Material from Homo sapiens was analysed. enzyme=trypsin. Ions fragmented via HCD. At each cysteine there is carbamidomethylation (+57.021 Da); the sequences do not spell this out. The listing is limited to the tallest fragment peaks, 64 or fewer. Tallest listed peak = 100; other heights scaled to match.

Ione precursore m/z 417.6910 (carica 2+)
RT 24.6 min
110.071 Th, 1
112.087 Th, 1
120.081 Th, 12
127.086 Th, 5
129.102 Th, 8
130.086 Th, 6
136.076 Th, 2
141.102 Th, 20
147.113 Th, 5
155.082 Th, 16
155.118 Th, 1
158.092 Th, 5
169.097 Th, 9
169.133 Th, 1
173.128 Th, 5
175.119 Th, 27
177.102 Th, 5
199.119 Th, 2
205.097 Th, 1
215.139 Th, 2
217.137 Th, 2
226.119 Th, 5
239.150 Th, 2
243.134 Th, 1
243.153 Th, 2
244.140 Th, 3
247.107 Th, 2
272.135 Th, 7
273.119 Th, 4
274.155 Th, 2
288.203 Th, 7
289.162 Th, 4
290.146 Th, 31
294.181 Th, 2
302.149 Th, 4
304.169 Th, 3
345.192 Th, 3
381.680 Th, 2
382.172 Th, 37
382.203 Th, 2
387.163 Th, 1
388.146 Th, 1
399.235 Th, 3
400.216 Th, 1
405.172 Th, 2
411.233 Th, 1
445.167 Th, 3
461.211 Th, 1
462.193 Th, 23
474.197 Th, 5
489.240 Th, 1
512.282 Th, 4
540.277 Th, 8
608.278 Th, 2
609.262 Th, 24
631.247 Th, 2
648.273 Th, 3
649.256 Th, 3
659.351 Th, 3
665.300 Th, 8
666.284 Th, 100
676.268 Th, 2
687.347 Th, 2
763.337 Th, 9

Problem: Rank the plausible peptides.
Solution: APGFGDN(deam)R - 99%

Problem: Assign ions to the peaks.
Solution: 666.284 y6+, 382.172 y7++, 290.146 y2+, 175.119 y1+, 609.262 y5+, 462.193 y4+, 141.102 a2+, 155.082 int PG, 120.081 F immonium, 169.097 b2+, 763.337 y7+, 272.135 y2-H2O+, 127.086 int PG-CO, 158.092 y1-NH3+, 177.102 int GF-CO, 474.197 int PGFGD, 226.119 b3+, 302.149 int PGF, 273.119 y2-NH3+, 649.256 y6-NH3+, 648.273 y6-H2O+, 445.167 y4-NH3+, 405.172 y3+, 205.097 int GF, 388.146 y3-NH3+, 112.087 R-NH3 immonium, 387.163 y3-H2O+

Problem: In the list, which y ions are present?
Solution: y1, y2, y3, y4, y5, y6 and y7.

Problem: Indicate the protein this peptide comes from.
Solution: 60 kDa heat shock protein, mitochondrial (HSPD1, P10809), residues 302 to 309.

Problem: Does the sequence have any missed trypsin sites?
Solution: None.